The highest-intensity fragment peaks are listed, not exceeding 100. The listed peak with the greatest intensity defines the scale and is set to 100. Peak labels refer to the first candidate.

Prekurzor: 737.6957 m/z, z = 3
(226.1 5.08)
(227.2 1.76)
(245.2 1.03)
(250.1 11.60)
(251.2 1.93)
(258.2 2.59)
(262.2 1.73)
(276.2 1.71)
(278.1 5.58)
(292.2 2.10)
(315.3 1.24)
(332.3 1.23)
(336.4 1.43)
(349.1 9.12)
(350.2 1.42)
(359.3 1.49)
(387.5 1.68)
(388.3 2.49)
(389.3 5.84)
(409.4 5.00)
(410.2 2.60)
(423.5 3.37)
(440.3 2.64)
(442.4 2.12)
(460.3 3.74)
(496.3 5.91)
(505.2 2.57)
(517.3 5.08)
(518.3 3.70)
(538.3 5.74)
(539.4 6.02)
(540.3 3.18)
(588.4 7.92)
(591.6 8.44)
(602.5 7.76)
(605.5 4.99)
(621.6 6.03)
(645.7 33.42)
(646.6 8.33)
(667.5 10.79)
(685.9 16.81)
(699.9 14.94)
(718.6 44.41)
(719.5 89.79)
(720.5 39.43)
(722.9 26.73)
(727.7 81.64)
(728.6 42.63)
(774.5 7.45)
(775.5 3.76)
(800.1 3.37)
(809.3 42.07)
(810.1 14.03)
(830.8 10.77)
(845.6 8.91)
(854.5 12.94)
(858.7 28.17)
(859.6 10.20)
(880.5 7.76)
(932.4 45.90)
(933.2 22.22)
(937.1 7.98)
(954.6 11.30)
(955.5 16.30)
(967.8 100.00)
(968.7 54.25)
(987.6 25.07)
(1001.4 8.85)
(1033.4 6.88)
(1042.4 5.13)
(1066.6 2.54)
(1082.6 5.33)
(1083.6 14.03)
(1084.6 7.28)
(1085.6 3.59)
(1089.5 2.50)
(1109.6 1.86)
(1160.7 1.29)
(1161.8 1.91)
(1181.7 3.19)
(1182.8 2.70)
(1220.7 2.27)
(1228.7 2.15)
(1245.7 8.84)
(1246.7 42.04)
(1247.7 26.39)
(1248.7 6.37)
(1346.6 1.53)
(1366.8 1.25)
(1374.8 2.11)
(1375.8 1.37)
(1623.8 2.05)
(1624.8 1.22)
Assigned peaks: y3+ (389.3) | y4+ (460.3) | y5+ (588.4) | y7+ (774.5) | y8+ (845.6) | y8++ (423.5) | y14++ (809.3) | y15++ (858.7) | y16++ (932.4) | y17++ (967.8) | y17+++ (645.7) | y18+++ (699.9) | b2+ (278.1) | b3+ (349.1) | b4+ (496.3) | b7++ (440.3) | b12++ (719.5) | b14+ (1623.8) | y2-H2O+ (258.2) | a2+ (250.1) | b3+ isotope (350.2) | y7+ isotope (775.5) | b14+ isotope (1624.8)
Top candidate: (cam)-GYAFVHFETQEAADKAIEK
Confidence in the match: 0.70
Precursor neutral mass: 2210.065 Da

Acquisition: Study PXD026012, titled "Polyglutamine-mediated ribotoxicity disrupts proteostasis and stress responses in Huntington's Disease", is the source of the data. Organisms in this study: Homo sapiens and Mus musculus. Polysome or detergent-resistant aggregate proteins precipitated with methanol-chloroform, reduced, alkylated and trypsin digested in urea. Peptides were separated by nanoLC on a C18 EASY-Spray column and analysed by data-dependent MS/MS on a Q Exactive Plus or Orbitrap Elite. The sample: method: CID, ion trap MS/MS peak list (MaxQuant). Protease: trypsin. Fragment masses are of low resolution, good to about 0.5 m/z.